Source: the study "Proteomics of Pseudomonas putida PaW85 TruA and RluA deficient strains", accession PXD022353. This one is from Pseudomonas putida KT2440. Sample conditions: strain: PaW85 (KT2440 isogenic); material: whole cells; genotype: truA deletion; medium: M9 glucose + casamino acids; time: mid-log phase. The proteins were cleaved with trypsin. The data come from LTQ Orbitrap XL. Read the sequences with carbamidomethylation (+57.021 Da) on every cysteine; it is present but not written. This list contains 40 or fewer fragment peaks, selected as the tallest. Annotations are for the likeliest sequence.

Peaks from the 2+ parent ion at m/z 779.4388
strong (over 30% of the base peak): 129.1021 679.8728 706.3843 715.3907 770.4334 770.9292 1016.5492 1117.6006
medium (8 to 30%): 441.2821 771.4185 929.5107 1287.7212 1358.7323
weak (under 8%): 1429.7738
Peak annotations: 129.1021 [y1-H2O], 441.2821 [b5], 679.8728 [y14(2+)], 706.3843 [b15(2+)], 715.3907 [y15(2+)], 770.4334 [precursor-H2O(2+)], 770.9292 [precursor-NH3(2+)], 929.5107 [y9], 1016.5492 [y10], 1117.6006 [y11], 1358.7323 [y14], 1429.7738 [y15]
Peptide call: KAAGLTSGSARPNTVK
Confidence in the match: 0.90
Mods: none
Formula: C65H116N22O22
Share of listed intensity explained: 92%
Cleavages seen: 6 of 15
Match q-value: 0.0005
Source protein: Large ribosomal subunit protein uL11 (rplK, Q88QP5)
Species: Pseudomonas putida
Neutral mass: 1556.863 Da
Order not fixed by the main ion series: A3-L5, G8-V15